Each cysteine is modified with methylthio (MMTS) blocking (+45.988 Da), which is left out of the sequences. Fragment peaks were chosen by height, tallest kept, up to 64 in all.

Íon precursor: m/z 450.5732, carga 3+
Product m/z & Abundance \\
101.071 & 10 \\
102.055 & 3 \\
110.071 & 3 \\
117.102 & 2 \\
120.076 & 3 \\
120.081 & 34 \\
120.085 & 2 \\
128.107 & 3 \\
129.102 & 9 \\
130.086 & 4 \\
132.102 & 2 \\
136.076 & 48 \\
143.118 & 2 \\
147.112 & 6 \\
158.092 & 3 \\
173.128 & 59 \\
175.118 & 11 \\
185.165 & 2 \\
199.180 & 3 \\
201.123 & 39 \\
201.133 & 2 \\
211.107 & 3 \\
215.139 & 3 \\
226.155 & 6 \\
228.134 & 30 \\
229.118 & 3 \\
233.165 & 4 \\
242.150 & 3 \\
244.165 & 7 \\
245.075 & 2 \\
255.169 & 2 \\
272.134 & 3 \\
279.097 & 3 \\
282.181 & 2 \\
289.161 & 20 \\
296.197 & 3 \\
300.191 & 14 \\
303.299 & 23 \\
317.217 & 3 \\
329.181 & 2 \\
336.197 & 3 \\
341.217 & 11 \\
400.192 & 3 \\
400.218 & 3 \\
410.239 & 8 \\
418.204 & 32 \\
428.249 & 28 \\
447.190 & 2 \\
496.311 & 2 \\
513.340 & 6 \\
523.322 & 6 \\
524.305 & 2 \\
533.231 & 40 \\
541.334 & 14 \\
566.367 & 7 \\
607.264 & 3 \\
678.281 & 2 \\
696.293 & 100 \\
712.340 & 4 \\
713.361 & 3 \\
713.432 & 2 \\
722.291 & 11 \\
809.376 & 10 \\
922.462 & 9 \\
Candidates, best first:
  SIVQIIYDENR - 50%
  SLVQIIYDENR - 50%
These differ only by I and L, which have the same mass.
Observed mass: 1348.698 Da
Fragment annotation (best match):
m/z 175.118: y1 +R
m/z 289.161: y2 +N
m/z 418.204: y3 +E
m/z 533.231: y4 +D
m/z 696.293: y5 +Y
m/z 809.376: y6 +I
m/z 922.462: y7 +I
m/z 201.123: b2 +SI
m/z 300.191: b3 +V
m/z 428.249: b4 +Q
m/z 541.334: b5 +I
m/z 158.092: y1-NH3
m/z 272.134: y2-NH3
m/z 400.192: y3-H2O
m/z 678.281: y5-H2O
m/z 282.181: b3-H2O
m/z 410.239: b4-H2O
m/z 523.322: b5-H2O
m/z 524.305: b5-NH3
m/z 173.128: a2
m/z 513.340: a5
m/z 228.134: internal-VQ
m/z 242.150: internal-QI
m/z 245.075: internal-DE
m/z 279.097: internal-YD
m/z 341.217: internal-IVQ
m/z 101.071: imm Q
m/z 102.055: imm E
m/z 136.076: imm Y

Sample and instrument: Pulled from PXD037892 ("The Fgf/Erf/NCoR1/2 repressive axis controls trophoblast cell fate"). Organism: Mus musculus. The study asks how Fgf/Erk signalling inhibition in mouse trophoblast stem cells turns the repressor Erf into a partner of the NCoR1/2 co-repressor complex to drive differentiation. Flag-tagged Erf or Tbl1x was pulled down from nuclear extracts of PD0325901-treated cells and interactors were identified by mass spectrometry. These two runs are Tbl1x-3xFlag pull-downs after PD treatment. Sample details: strain: TSGFP trophoblast stem cell line; material: trophoblast stem cells; genotype: Tbl1x-3xFlag overexpression; treatment: PD0325901; dose: 3 µM; extract: anti-FLAG co-immunoprecipitation of nuclear extract, on-bead digest; method: Q Exactive HF. The digest was prepared with trypsin. The experiment used HCD for fragmentation.